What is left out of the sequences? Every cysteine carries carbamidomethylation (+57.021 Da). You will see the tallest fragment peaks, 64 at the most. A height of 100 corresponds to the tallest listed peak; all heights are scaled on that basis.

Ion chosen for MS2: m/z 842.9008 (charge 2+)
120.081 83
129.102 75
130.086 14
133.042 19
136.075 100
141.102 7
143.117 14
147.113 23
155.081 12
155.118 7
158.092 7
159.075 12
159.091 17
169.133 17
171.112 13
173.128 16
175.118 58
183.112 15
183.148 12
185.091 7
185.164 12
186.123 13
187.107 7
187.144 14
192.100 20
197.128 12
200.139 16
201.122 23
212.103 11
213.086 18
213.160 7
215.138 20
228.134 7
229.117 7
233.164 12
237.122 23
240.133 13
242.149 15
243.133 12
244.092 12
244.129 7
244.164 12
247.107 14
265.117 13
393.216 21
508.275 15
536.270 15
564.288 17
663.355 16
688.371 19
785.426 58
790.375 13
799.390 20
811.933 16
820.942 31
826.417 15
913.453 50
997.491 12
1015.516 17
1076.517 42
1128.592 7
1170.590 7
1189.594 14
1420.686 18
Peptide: YTSGSLYSYVNFQR, probability 99%
PTMs: none
Elemental formula: C77H109N19O24
Calculated monoisotopic mass: 1683.7893 Da
Precursor error: -1.3 ppm
Explained intensity: 37%
Backbone bonds with an ion: 8 of 13
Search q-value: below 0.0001
Protein: Uncharacterized protein (PTTT1_LOCUS7803, A0A8J9S126)
Protein positions: 337-350
Species: Phaeodactylum tricornutum
Precursor neutral mass: 1683.787 Da
Order not fixed by the main ion series: Y1-T2, S3-S5, N11-Q13
Ion assignments: imm(F) 120.081, imm(Y) 136.075, y1-NH3 158.092, y1 175.118, a2 237.122, b2-H2O 247.107, b2 265.117, y4 564.288, y5 663.355, y6 826.417, y7 913.453, y8 1076.517, y9 1189.594, y12 1420.686

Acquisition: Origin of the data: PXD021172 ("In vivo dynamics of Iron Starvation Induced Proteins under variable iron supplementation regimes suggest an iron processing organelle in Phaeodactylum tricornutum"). Derived from Phaeodactylum tricornutum. Sample details: material: cells. Enzymatic digestion was performed using trypsin. Acquired on Q Exactive Plus.